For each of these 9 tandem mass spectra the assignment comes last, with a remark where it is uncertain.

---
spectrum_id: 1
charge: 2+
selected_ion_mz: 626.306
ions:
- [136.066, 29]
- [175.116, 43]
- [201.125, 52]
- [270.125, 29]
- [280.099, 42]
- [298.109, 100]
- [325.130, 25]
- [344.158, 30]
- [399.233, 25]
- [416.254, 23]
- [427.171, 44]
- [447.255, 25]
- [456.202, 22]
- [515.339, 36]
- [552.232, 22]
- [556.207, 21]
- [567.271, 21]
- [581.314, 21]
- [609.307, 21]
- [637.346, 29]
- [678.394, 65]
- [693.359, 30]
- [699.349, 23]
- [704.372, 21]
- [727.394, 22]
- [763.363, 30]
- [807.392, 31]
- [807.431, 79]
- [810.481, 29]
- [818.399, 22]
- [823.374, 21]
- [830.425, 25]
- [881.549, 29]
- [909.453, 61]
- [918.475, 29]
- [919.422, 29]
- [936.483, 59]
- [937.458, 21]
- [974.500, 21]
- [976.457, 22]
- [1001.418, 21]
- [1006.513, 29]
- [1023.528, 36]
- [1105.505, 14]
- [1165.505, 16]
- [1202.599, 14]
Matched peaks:
ion	m/z
y1	175.116
y3	416.254
y4	515.339
y5	678.394
y6	807.431
y7	936.483
y3-NH3	399.233
y7-H2O	918.475
b4-H2O	556.207
Sequences that fit:
1) EWEEYVQIR | 0.95
Modified residues: none

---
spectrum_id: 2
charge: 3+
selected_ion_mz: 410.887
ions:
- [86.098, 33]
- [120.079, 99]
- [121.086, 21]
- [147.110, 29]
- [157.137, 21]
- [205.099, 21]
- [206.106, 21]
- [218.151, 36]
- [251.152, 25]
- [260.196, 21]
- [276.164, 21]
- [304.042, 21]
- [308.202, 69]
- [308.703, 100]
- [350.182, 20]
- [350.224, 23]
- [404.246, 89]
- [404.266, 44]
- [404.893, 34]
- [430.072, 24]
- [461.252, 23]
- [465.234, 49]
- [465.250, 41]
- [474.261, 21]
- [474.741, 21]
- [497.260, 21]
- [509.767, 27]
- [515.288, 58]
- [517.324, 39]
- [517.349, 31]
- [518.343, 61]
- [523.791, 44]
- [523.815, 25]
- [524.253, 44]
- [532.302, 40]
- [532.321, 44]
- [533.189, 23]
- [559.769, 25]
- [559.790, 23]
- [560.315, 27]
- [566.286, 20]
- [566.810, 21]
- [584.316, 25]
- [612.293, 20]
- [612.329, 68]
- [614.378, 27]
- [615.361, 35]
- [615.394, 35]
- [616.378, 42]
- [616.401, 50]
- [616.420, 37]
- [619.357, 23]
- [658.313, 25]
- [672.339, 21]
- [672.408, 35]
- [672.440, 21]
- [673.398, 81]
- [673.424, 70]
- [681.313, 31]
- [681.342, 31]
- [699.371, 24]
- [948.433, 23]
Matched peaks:
ion	m/z
y2	218.151
y4	404.246
y5	532.302
y6	619.357
b2	251.152
b3	350.224
b4	465.250
b5	612.329
b6²⁺	350.182
y5-NH3	515.288
b6-H2O	681.342
precursor-H2O³⁺	404.893
Imm-L/I	86.098
Imm-F	120.079
Sequences that fit:
1) IHVDFSQSVAK | 0.80

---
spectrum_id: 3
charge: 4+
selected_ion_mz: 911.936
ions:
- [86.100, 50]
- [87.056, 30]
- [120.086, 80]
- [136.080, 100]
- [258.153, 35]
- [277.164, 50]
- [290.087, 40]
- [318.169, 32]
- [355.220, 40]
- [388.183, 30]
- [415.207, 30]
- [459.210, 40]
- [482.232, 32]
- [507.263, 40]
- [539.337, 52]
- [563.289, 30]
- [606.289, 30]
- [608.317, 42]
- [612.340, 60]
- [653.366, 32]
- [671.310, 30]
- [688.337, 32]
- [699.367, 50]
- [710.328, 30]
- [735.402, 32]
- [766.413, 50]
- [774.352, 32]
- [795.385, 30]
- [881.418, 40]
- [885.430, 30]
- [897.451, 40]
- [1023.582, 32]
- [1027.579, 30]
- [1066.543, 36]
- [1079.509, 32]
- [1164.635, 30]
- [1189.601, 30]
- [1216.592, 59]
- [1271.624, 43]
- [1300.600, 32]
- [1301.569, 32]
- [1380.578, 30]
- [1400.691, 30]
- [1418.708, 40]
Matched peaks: nothing assigned
Sequences that fit: not identified

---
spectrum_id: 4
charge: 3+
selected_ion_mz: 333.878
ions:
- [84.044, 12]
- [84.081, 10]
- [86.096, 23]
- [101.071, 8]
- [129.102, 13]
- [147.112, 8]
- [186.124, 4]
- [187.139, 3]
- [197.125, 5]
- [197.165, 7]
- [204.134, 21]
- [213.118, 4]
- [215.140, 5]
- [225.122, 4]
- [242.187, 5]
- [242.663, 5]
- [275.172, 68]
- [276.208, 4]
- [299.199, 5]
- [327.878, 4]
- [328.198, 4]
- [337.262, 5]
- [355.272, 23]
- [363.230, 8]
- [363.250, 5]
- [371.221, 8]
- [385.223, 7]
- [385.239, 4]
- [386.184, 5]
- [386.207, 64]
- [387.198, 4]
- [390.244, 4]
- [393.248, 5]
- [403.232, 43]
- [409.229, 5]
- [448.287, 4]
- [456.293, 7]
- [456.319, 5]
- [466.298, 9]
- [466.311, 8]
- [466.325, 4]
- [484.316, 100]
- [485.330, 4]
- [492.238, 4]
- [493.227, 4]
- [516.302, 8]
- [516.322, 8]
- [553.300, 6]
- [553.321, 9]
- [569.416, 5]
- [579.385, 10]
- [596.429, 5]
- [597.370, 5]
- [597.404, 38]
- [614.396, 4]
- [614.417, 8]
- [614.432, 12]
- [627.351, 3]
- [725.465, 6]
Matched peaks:
ion	m/z
y1	147.112
y2	204.134
y3	275.172
y4	403.232
y5	516.322
b2	242.187
b3	355.272
b4	484.316
b4²⁺	242.663
b5	597.404
b5²⁺	299.199
b6	725.465
b6²⁺	363.230
y1-H2O	129.102
y2-H2O	186.124
y4-H2O	385.223
y4-NH3	386.207
y6-H2O	627.351
b3-H2O	337.262
b4-H2O	466.298
b5-H2O	579.385
b7-NH3²⁺	390.244
a4	456.319
precursor-H2O³⁺	327.878
precursor-NH3³⁺	328.198
Imm-E-H2O	84.044
Imm-K-NH3	84.081
Imm-L/I	86.096
Imm-Q	101.071
Sequences that fit:
1) KLIELQAGK | 0.95
Modified residues: none

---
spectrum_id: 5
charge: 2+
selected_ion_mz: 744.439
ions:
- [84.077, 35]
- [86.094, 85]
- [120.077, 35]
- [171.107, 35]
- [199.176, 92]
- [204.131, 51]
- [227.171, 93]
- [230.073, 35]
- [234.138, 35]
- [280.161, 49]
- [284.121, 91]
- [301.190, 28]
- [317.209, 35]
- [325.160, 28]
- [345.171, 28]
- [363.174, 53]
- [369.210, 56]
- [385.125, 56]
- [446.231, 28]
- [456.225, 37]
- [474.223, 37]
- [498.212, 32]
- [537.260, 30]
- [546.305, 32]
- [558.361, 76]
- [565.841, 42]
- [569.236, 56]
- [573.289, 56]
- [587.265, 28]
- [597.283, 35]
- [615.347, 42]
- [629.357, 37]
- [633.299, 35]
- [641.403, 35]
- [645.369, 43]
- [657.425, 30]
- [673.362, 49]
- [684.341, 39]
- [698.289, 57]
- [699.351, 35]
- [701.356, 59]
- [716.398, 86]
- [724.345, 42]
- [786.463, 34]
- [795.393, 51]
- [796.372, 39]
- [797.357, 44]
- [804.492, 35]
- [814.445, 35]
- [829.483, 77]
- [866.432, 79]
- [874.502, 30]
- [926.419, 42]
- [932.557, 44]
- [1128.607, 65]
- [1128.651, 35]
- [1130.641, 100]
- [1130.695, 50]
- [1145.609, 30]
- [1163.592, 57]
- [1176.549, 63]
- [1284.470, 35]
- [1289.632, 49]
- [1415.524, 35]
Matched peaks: nothing assigned
Sequences that fit: none found

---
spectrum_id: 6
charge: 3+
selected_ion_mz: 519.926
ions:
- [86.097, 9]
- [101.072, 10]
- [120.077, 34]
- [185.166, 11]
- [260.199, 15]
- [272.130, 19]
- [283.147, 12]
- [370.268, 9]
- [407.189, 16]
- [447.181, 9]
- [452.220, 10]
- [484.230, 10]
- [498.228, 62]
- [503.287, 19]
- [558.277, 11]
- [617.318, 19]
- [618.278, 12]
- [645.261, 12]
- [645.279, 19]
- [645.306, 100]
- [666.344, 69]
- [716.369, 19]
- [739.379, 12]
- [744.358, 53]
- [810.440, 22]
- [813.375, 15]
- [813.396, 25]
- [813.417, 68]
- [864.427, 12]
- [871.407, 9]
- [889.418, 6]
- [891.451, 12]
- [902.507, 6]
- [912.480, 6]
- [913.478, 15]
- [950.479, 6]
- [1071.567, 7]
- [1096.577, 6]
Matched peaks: nothing assigned
Sequences that fit: no confident match

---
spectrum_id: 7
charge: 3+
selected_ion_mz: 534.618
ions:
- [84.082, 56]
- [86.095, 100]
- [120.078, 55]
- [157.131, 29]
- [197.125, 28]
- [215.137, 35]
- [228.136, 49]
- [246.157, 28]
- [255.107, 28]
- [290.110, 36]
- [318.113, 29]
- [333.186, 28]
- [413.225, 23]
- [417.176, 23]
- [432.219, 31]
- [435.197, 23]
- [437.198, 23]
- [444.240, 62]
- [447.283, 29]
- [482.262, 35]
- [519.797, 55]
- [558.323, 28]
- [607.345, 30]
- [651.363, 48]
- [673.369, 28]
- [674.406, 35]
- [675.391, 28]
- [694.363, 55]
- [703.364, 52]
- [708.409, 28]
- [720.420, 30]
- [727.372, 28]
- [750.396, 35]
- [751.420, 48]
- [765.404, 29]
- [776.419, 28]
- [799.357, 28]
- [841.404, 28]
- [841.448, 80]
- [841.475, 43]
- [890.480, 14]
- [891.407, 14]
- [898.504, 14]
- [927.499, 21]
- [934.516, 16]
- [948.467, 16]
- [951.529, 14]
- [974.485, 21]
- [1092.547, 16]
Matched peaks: nothing assigned
Sequences that fit: unassigned

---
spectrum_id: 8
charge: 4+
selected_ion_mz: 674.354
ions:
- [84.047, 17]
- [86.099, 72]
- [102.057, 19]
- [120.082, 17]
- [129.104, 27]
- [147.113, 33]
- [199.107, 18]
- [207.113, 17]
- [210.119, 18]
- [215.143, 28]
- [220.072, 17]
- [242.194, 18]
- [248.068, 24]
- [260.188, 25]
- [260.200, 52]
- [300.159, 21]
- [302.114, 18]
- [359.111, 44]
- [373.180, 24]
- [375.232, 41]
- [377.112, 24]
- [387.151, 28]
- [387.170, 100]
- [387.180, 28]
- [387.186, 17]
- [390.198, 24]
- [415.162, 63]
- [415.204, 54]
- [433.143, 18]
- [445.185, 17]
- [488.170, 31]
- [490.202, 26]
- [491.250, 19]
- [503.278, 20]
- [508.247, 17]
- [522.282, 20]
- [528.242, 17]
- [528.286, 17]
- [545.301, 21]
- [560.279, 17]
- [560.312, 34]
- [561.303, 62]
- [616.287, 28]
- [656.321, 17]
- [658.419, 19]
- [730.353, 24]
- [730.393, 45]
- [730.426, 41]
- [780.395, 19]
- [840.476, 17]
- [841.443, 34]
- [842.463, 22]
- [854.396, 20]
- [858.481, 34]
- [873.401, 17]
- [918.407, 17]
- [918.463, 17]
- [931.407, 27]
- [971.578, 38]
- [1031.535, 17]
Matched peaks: nothing assigned
Sequences that fit: no reliable match

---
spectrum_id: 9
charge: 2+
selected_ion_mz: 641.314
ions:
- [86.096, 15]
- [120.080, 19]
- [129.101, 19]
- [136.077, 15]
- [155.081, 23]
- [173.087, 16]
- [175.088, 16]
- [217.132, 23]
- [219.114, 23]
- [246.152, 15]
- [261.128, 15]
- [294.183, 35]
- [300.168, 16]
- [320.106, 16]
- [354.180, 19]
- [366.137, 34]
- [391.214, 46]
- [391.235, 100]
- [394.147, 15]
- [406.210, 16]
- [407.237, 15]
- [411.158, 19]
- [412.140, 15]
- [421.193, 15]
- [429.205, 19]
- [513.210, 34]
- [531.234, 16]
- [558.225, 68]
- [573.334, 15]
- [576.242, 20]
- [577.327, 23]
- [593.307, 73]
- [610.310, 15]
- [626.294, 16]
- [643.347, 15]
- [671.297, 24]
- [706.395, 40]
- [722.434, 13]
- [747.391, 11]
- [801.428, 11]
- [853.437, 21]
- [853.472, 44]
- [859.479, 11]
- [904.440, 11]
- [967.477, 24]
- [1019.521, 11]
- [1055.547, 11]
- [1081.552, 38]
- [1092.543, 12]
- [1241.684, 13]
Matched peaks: nothing assigned
Sequences that fit: none found

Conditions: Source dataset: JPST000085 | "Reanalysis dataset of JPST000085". The sample derives from Homo sapiens. iPSC (585A1) protein digest analysed without prefractionation on a 2-m monolithic silica C18 capillary column, TripleTOF 5600; searched with ProteinPilot, X!Tandem and Comet against UniProt/Swiss-Prot human, 1% FDR. Peptides were produced with trypsin as the protease. Instrument = TripleTOF 5600.